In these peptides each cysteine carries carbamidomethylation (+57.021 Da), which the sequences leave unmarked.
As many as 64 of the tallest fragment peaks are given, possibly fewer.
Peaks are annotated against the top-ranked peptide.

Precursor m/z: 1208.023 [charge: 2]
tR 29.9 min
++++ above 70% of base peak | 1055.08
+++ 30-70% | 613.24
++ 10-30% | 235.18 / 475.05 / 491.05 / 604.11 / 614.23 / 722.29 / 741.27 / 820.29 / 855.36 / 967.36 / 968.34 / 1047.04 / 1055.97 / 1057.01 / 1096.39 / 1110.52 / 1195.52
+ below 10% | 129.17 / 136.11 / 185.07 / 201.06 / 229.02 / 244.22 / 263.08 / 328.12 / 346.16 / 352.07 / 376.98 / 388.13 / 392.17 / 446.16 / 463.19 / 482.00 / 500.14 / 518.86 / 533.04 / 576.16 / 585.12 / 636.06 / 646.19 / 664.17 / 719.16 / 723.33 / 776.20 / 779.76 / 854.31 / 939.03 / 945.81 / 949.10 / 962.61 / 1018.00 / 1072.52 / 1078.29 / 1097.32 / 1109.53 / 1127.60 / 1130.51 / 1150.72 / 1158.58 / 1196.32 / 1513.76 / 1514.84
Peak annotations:
ion	m/z
imm Y	136.11
a2	235.18
b2	263.08
y4-18	328.12
y4	346.16
b3	376.98
a4	463.19
y5	475.05
b4	491.05
y6	604.11
y7	719.16
y8	820.29
y9	967.36
y10-18	1078.29
y10	1096.39
y10 M+1	1097.32
y21^2+	1158.58
y11	1195.52
Interpretation: VYNNPDDMSALVEFTDEEGGGR
Conf.: 99%
Mods: none
Formula: C101H151N27O40S
Explained intensity: 28%
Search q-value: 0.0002
From protein: Splicing factor 3A subunit 3 (noi, O46106)
Location: 116-137
Species: Drosophila melanogaster

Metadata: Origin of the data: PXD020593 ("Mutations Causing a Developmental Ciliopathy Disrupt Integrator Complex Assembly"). Species listed for the study: Drosophila melanogaster and Homo sapiens. Recorded for this sample: strain: S2. Digestion protease: trypsin. Measured on Orbitrap Fusion. Fragment m/z values are accurate only to about 0.5.